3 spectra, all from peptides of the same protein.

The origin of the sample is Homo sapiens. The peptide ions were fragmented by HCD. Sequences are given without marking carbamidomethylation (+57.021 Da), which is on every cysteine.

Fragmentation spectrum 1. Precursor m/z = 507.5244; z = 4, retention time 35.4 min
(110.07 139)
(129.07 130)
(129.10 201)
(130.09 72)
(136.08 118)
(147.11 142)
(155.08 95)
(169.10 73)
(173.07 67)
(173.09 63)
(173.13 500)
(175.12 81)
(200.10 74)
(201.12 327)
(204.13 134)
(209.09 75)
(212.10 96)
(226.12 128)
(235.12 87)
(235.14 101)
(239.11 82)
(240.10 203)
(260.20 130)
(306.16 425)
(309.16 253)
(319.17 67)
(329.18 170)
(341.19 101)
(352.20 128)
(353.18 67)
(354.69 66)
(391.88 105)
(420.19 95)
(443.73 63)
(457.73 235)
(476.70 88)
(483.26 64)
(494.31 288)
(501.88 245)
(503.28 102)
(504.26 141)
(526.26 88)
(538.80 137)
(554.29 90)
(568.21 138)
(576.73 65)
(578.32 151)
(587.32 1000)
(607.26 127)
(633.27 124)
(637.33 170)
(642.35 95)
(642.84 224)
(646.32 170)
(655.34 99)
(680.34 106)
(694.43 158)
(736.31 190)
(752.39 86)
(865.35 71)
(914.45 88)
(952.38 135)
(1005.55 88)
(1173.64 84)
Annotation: 110.07 (imm H), 129.07 (internal-GA), 129.10 (y1-H2O), 130.09 (y1-NH3), 147.11 (y1), 155.08 (internal-PG), 169.10 (internal-PA), 173.09 (internal-AT), 173.13 (a2), 200.10 (internal-AQ), 201.12 (b2), 226.12 (internal-QP), 235.12 (internal-PH), 260.20 (y2), 329.18 (b3), 391.88 (y11+++), 483.26 (b5), 494.31 (y4), 503.28 (y9++), 526.26 (internal-PGATAQ), 538.80 (y10++), 554.29 (b6), 578.32 (y11-H2O++), 587.32 (y11++), 637.33 (b7-H2O), 642.35 (y12-H2O++), 642.84 (y12-NH3++), 655.34 (b7), 694.43 (y6), 1005.55 (y9), 1173.64 (y11)
Match: TVQPGATAQPASSHSLPHIK 99%

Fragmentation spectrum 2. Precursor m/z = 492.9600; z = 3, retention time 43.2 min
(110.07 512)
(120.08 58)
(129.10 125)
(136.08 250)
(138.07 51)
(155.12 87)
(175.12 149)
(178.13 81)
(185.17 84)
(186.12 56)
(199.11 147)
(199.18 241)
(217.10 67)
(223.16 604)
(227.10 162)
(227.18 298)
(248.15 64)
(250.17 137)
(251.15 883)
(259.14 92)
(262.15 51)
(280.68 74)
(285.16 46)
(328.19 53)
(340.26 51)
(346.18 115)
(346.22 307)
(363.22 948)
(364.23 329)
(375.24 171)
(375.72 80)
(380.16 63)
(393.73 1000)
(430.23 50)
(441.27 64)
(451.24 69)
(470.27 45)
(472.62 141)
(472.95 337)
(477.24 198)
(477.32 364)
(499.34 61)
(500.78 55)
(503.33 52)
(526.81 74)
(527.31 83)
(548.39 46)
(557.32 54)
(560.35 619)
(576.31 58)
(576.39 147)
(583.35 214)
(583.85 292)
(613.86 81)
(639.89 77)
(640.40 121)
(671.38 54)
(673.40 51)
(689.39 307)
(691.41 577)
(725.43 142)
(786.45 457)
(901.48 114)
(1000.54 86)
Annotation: 110.07 (imm H), 186.12 (internal-GK), 199.11 (internal-PE-CO), 199.18 (internal-LL-CO), 223.16 (a2), 227.10 (internal-PE), 227.18 (internal-LL), 251.15 (b2), 280.68 (y5++), 328.19 (internal-LVD), 340.26 (internal-LLL), 346.22 (b3-H2O), 364.23 (b3), 375.24 (y3), 393.73 (y7++), 441.27 (internal-LLVD), 451.24 (y8++), 477.32 (b4), 500.78 (y9++), 503.33 (y4), 548.39 (a5), 557.32 (y10++), 560.35 (y5), 576.39 (b5), 613.86 (y11++), 671.38 (y6-H2O), 673.40 (b6-H2O), 689.39 (y6), 691.41 (b6), 786.45 (y7), 901.48 (y8), 1000.54 (y9)
Match: HLLLVDPEGKVRT 90%

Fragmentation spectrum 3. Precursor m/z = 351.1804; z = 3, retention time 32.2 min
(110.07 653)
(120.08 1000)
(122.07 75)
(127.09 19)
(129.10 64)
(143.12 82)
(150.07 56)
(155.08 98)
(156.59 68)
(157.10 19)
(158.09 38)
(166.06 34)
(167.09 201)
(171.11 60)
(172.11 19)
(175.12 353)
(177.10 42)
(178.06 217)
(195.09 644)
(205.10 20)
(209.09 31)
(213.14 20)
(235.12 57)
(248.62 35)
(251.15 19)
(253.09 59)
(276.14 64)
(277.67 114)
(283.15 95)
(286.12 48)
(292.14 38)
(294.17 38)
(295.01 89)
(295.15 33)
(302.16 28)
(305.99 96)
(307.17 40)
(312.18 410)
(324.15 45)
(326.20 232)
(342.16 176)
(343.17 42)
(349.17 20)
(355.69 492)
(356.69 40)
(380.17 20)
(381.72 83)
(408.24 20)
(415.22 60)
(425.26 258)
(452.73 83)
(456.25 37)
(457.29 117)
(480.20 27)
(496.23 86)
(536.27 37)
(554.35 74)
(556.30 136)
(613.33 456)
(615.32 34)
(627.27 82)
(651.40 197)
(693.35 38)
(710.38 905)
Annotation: 110.07 (imm H), 120.08 (imm F), 127.09 (internal-PG-CO), 155.08 (internal-PG), 156.59 (y2++), 157.10 (y2++ M+1), 158.09 (y1-NH3), 167.09 (internal-GH-CO), 175.12 (y1), 177.10 (a2), 195.09 (internal-GH), 205.10 (b2), 213.14 (y3++), 235.12 (internal-HP), 248.62 (b5++), 251.15 (internal-LH), 283.15 (y7+++), 286.12 (internal-PGM), 292.14 (internal-GHP), 294.17 (y2-H2O), 295.15 (y2-NH3), 302.16 (y8+++), 307.17 (y5++), 312.18 (y2), 324.15 (b3-H2O), 342.16 (b3), 355.69 (y6++), 408.24 (y3-NH3), 425.26 (y3), 452.73 (y8++), 496.23 (b5), 536.27 (internal-PGMLH), 556.30 (y4), 613.33 (y5), 627.27 (b6), 693.35 (y6-NH3), 710.38 (y6)
Match: FGHPGMLHR 99%

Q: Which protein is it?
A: SHC-transforming protein 4 (SHC4, Q6S5L8).

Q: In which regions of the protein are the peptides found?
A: FGHPGMLHR (19-27), TVQPGATAQPASSHSLPHIK (499-518), HLLLVDPEGKVRT (570-582).

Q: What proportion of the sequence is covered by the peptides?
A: The protein has 630 residues and they cover 42 of them (7%).